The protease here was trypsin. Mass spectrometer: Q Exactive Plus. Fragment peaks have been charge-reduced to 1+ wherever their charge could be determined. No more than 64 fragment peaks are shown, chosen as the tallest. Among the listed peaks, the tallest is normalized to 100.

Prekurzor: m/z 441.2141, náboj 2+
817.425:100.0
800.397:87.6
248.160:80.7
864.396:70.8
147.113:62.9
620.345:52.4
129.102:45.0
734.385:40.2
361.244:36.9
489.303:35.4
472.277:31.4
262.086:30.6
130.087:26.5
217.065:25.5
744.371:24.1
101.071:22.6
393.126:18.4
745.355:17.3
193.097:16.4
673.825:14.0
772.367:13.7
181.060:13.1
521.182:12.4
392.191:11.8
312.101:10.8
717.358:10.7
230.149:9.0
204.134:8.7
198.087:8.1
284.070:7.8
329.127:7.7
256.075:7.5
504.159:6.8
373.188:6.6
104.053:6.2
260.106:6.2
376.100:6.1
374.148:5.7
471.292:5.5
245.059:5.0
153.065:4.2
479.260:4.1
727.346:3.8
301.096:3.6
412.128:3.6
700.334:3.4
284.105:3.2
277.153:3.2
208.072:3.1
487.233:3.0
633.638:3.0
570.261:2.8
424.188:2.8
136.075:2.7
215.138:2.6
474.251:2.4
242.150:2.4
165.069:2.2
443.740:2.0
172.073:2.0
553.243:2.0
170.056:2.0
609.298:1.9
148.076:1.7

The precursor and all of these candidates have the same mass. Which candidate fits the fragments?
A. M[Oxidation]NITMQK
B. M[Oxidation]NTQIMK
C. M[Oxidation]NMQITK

C, which is M[Oxidation]NMQITK.

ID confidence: 99%
Peak identities: 147.113 -> y(1); 248.160 -> y(2); 361.244 -> y(3); 489.303 -> y(4); 620.345 -> y(5); 734.385 -> y(6); 262.086 -> b(2); 393.126 -> b(3); 521.182 -> b(4); 129.102 -> y(1)-H2O; 130.087 -> y(1)-NH3; 230.149 -> y(2)-H2O; 471.292 -> y(4)-H2O; 472.277 -> y(4)-NH3; 717.358 -> y(6)-NH3; 198.087 -> b(2)-CH4SO; 245.059 -> b(2)-NH3; 329.127 -> b(3)-CH4SO; 376.100 -> b(3)-NH3; 504.159 -> b(4)-NH3; 215.138 -> internal-IT; 242.150 -> internal-QI; 260.106 -> internal-MQ; 373.188 -> internal-MQI; 374.148 -> internal-NMQ; 487.233 -> internal-NMQI; 101.071 -> immonium Q; 104.053 -> immonium M